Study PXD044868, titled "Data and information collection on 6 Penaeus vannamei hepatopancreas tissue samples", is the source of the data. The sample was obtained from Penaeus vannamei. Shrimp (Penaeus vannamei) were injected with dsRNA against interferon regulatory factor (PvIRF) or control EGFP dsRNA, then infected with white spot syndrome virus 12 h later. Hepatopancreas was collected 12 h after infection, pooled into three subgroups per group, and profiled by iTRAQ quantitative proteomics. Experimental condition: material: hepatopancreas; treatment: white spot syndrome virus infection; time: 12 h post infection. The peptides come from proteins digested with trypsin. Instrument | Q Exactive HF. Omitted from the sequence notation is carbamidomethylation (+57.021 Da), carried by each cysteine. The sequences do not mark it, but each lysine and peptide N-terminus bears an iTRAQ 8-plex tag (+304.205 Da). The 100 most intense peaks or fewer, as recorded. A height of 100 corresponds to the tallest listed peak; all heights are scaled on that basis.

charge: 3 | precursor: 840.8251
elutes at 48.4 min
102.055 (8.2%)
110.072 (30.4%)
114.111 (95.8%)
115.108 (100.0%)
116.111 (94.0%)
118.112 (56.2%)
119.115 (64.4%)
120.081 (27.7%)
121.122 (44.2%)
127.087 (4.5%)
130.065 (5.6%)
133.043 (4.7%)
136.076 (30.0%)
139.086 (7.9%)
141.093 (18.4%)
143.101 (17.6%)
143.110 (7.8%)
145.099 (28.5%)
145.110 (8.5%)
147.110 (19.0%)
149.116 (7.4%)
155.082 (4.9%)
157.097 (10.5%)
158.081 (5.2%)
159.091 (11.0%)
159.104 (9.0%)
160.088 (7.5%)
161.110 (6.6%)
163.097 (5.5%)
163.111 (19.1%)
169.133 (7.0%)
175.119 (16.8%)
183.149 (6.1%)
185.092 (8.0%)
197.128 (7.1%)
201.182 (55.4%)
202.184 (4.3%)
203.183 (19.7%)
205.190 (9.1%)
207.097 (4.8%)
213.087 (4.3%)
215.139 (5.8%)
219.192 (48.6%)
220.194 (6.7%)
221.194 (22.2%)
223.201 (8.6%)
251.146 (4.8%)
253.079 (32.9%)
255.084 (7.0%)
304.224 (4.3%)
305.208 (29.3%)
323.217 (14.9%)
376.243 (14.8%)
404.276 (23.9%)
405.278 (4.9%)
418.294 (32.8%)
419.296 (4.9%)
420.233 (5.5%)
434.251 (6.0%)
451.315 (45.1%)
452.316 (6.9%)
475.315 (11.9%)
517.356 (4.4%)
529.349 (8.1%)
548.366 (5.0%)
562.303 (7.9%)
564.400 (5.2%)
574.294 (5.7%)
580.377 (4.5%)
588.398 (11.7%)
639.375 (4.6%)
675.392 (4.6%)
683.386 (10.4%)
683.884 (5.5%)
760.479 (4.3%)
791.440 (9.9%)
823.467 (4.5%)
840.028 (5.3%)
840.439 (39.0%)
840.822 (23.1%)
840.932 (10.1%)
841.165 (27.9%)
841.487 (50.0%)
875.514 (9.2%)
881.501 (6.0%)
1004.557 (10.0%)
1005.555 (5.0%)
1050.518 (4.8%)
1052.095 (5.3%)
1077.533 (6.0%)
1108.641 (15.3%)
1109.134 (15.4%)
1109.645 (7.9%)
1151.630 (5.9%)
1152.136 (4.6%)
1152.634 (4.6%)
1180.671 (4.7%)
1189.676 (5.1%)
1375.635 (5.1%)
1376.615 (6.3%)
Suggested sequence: LGITADEVEELYKK 99%
PTMs: only the fixed ones | Molecular formula: C93[13C]21H190N25[15N]3O34 | Error: -3.2 ppm | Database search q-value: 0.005 | Order taken from the database: T4-A5, V8-E10, L11-K13
Marked peaks: 451.32 (y1) | 580.38 (y4++) | 823.47 (y8++) | 1052.10 (y13++) | 418.29 (b1) | 475.32 (b2) | 588.40 (b3) | 760.48 (b5) | 875.51 (b6) | 1004.56 (b7) | 840.82 (precursor+++) | 102.06 (imm(E)) | 136.08 (imm(Y)) | 305.21 (tag ion) | 114.11 (reporter ion) | 115.11 (reporter ion) | 116.11 (reporter ion) | 118.11 (reporter ion) | 119.12 (reporter ion) | 121.12 (reporter ion) | 419.30 (b1 M+1) | 452.32 (y1 M+1) | 1005.56 (b7 M+1)